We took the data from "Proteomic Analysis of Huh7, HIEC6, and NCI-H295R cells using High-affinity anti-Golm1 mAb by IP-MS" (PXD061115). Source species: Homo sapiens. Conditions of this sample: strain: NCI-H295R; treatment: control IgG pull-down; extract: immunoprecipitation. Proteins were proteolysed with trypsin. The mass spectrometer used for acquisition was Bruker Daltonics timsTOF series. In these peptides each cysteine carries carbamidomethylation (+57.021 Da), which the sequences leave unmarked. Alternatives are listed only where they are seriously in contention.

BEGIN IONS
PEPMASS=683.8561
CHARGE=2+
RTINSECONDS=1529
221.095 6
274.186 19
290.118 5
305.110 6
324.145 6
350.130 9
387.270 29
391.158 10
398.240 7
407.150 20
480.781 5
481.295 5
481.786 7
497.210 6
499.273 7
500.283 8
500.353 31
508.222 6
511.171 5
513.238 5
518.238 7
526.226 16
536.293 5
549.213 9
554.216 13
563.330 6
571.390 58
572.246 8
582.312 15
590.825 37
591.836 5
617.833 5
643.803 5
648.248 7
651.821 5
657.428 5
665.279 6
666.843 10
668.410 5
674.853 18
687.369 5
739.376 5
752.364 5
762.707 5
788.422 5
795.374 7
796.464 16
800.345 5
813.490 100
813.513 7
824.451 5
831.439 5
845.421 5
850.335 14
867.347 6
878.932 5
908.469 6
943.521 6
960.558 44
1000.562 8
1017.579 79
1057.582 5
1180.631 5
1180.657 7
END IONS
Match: GEYGFQNALIVR (near certain)
PTMs: none | Formula: C62H95N17O18 | Monoisotopic mass: 1365.7041 Da | Matched intensity: 66% | Backbone bonds with an ion: 8 of 11 | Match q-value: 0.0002 | Protein: Albumin (ALB, P02769) | Position in protein: 422-433 | Taxon: Bos taurus | Stretches of unproven order: G1-E2, Q6-N7, V11-R12
Assignments:
m/z 274.19: y2
m/z 350.13: b3
m/z 387.27: y3
m/z 407.15: b4
m/z 480.78: y8(2+)
m/z 500.35: y4
m/z 526.23: a5
m/z 554.22: b5
m/z 571.39: y5
m/z 582.31: y10-NH3(2+)
m/z 590.83: y10(2+)
m/z 668.41: y6-NH3
m/z 674.85: p-H2O(2+)
m/z 796.46: y7-NH3
m/z 813.49: y7
m/z 850.34: b8-NH3
m/z 960.56: y8
m/z 1000.56: y9-NH3
m/z 1017.58: y9